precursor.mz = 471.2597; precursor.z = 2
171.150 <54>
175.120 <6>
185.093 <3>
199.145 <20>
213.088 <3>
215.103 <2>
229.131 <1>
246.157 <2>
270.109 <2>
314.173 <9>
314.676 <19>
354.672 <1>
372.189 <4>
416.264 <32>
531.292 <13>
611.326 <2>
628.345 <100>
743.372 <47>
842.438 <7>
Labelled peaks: {"y(1)": 175.120, "y(2)": 246.157, "y(4)": 416.264, "y(5)": 531.292, "y(6)": 628.345, "y(6)^2": 314.676, "y(7)": 743.372, "y(7)^2": 372.189, "y(8)": 842.438, "b(2)": 199.145, "b(3)": 314.173, "y(2)-NH3": 229.131, "a(2)": 171.150, "internal DP-CO": 185.093, "internal DP": 213.088, "internal VD": 215.103, "internal PN[Deamidated]G": 270.109}
Top hit: VVDPN[Deamidated]GLAR (99%)
Modifications: deamidation on N5
Molecular formula: C40H68N12O14
Precursor error: +7.5 ppm
Matched intensity: 99%
Backbone bonds with an ion: 7 of 8
Taxon: Homo sapiens

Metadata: Material from Homo sapiens was analysed. Proteolysis was carried out with trypsin. For these spectra the fragmentation method was HCD.